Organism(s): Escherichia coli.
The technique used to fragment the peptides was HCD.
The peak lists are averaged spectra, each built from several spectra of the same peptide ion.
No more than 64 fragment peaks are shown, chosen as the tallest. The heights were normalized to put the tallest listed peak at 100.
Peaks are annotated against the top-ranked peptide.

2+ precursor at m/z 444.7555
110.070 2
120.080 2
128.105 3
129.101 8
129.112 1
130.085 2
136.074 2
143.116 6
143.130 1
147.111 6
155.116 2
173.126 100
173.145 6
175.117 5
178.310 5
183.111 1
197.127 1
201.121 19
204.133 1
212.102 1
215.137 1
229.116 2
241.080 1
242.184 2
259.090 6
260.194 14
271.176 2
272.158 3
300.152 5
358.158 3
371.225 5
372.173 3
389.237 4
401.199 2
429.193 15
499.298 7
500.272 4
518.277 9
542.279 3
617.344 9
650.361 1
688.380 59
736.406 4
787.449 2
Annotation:
y1-18: 129.10
y1-17: 130.09
y1: 147.11
a2: 173.13
b2-18: 183.11
b2: 201.12
internal VE: 229.12
internal EE-18: 241.08
y2-18: 242.18
internal EE: 259.09
y2: 260.19
b3: 272.16
internal AVE: 300.15
internal VEE: 358.16
b4: 371.23
internal EEL: 372.17
y3: 389.24
internal AVEE: 429.19
y4-18: 500.27
y4: 518.28
y5: 617.34
y6: 688.38
y7: 787.45
Possible sequences: {"TVAVEELK": "very strong"}
Intensity explained: 83%